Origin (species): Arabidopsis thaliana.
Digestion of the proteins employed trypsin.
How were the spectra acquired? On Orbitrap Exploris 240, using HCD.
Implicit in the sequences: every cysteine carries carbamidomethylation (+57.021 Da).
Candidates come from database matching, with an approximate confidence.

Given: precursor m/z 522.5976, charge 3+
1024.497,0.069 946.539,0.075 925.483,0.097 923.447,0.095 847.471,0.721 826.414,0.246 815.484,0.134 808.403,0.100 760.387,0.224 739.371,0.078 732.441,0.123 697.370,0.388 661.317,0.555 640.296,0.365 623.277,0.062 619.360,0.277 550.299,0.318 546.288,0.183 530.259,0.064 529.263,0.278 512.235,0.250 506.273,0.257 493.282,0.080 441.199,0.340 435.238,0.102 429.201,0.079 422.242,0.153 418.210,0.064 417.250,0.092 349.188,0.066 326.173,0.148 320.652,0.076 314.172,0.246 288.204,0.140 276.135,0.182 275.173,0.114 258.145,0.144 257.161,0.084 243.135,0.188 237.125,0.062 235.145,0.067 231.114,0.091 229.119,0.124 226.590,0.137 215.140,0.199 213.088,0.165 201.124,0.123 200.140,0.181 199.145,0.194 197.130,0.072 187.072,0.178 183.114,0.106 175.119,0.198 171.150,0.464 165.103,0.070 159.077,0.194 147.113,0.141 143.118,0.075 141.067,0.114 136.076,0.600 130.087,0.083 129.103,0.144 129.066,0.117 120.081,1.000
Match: GELEITYVDEELR
Probability: 0.99
PTMs: none; Calculated mass: 1564.7621 Da; Matched intensity: 24%; Bonds covered: 10 of 12; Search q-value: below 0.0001; Measured neutral mass: 1564.771 Da
Fragment ions:
136.08	imm(Y)
661.32	y5
529.26	y4-NH3
760.39	y6
175.12	y1
159.08	a2
546.29	y4
187.07	b2
288.20	y2
923.45	y7
417.25	y3
429.20	b4
1024.50	y8
Probable second peptide in the scan: VVDLLAPYR (2+, m/z 523.31): b2 199.15, b3 314.17, y3 435.24, y4 506.27, y5 619.36, y6 732.44, y7 847.47, y8 946.54